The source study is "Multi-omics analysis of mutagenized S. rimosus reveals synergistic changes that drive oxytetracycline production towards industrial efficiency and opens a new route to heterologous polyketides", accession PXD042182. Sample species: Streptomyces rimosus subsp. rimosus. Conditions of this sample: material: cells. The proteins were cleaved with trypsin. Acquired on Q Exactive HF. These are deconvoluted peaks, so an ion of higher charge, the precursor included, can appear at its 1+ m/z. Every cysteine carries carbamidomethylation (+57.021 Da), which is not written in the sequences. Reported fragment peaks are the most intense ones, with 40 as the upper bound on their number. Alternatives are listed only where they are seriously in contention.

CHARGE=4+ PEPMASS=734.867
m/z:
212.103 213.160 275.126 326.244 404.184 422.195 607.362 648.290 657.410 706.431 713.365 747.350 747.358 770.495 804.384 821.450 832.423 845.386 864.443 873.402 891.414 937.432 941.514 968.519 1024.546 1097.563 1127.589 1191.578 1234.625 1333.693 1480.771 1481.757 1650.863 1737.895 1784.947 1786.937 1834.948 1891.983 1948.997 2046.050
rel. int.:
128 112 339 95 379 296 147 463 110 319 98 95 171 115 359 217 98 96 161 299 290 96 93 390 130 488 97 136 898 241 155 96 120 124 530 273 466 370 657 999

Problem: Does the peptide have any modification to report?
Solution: No modification to report.

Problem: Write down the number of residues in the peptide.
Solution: Peptide length = 27 residues.

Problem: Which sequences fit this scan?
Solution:
* HHFPEVGSPGGPSGLFVHEFDVGYLVR (confident)

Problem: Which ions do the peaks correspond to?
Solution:
m/z 212.103: int(PGG)
m/z 213.160: int(LV)
m/z 275.126: b2
m/z 404.184: b3-H2O
m/z 422.195: b3
m/z 607.362: y5
m/z 648.290: b5
m/z 706.431: y6
m/z 747.358: b6
m/z 804.384: b7
m/z 821.450: y7
m/z 873.402: b8-H2O
m/z 891.414: b8
m/z 968.519: y8
m/z 1097.563: y9
m/z 1234.625: y10
m/z 1333.693: y11
m/z 1480.771: y12
m/z 1650.863: y14
m/z 1737.895: y15
m/z 1834.948: y16
m/z 1891.983: y17
m/z 1948.997: y18
m/z 2046.050: y19

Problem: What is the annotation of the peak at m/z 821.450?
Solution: m/z 821.450 is assigned as y7, that is, the last 7 residues (DVGYLVR), charge 1+.

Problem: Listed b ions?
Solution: b2, b3, b5, b6, b7 and b8.

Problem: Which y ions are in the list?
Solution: y5, y6, y7, y8, y9, y10, y11, y12, y14, y15, y16, y17, y18 and y19.